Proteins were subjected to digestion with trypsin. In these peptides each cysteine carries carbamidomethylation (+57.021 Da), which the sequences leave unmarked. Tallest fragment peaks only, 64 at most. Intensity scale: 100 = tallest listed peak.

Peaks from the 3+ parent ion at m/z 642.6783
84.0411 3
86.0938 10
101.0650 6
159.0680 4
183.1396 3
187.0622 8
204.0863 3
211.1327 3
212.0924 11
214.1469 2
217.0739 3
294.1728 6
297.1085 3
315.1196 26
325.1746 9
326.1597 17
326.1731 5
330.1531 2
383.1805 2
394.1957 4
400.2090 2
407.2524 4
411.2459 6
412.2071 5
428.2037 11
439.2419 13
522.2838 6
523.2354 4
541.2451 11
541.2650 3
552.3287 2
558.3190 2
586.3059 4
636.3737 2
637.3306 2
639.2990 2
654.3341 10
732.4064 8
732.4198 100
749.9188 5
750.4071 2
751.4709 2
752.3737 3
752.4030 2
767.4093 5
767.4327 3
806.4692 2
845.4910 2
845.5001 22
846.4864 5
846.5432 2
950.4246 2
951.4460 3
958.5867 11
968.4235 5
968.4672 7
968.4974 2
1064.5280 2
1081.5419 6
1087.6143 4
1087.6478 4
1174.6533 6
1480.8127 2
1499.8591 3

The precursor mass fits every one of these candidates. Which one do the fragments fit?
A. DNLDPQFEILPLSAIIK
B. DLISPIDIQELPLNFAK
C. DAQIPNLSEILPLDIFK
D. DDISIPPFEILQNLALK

C; DAQIPNLSEILPLDIFK. Looking at matched b and y ions, we get 0 for A, 0 for B, 12 for C and 0 for D.

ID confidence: very strong, 99%
Peak assignments:
294.17  y(2)
407.25  y(3)
522.28  y(4)
732.42  y(6)
845.50  y(7)
958.59  y(8)
1087.65  y(9)
1174.65  y(10)
749.92  y(13)(2+)
806.47  y(14)(2+)
428.20  b(4)
639.30  b(6)
752.40  b(7)
968.47  b(9)
1081.54  b(10)
1480.81  y(13)-18
951.45  b(9)-17
1064.53  b(10)-17
654.33  internal PNLSEI
86.09  imm L/I